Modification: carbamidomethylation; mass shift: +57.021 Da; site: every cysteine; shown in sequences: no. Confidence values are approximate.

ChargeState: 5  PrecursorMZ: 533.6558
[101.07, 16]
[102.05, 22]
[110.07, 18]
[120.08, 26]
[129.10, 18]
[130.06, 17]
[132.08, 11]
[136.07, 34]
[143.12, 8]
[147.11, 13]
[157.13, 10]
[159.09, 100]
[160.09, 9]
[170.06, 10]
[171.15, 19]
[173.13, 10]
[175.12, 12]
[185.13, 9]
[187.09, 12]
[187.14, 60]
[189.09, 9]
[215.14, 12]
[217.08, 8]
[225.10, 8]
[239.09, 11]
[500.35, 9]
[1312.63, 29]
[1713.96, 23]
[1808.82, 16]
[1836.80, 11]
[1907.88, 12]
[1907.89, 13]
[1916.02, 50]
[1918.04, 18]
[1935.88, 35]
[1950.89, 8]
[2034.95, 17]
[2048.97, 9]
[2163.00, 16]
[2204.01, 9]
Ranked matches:
1. EKDGETSGSQEDQLCTALVNQLNK [toss-up]
Fragment matches:
102.05	a1+
129.10	y1-H2O+
147.11	y1+
187.14	b3++
1836.80	b17+
1918.04	y17+
2048.97	b19+
2163.00	b20+

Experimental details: The sample was sourced from Homo sapiens. Proteins were proteolysed with trypsin. The instrument used was Q Exactive. Fragment tolerance: 0.5 m/z.